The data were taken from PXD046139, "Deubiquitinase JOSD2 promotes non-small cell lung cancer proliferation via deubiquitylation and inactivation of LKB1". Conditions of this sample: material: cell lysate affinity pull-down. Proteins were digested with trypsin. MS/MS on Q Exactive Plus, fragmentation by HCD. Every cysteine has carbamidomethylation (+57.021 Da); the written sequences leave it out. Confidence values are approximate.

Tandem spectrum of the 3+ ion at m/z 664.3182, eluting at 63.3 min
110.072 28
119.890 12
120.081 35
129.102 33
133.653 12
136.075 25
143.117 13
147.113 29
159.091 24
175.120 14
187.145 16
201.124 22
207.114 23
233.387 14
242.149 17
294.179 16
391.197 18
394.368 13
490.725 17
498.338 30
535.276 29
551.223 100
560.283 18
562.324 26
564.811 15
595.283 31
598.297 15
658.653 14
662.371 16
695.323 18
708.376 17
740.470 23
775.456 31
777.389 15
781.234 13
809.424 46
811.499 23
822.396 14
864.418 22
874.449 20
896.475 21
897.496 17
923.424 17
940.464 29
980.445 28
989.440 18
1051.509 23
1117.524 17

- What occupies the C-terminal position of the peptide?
  Lysine, written K.

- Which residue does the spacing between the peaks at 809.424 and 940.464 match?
  The separation is 131.040, consistent with methionine (M) at residue mass 131.040.

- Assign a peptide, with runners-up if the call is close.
  - KFCTTGIDGAMTIWDFK [very high]

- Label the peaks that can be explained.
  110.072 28 ?
119.890 12 ?
120.081 35 Imm-F
129.102 33 y1-H2O
133.653 12 ?
136.075 25 ?
143.117 13 ?
147.113 29 y1
159.091 24 Imm-W
175.120 14 ?
187.145 16 ?
201.124 22 ?
207.114 23 ?
233.387 14 ?
242.149 17 ?
294.179 16 y2
391.197 18 y3-H2O
394.368 13 ?
490.725 17 b9++
498.338 30 ?
535.276 29 ?
551.223 100 ?
560.283 18 ?
562.324 26 ?
564.811 15 ?
595.283 31 y4
598.297 15 ?
658.653 14 parent-NH3+++
662.371 16 ?
695.323 18 b6
708.376 17 y5
740.470 23 ?
775.456 31 ?
777.389 15 ?
781.234 13 ?
809.424 46 y6
811.499 23 ?
822.396 14 ?
864.418 22 ?
874.449 20 ?
896.475 21 ?
897.496 17 ?
923.424 17 b8
940.464 29 y7
980.445 28 b9
989.440 18 ?
1051.509 23 y9-NH3
1117.524 17 ?

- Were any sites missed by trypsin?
  Number missed: 1, directly after K1.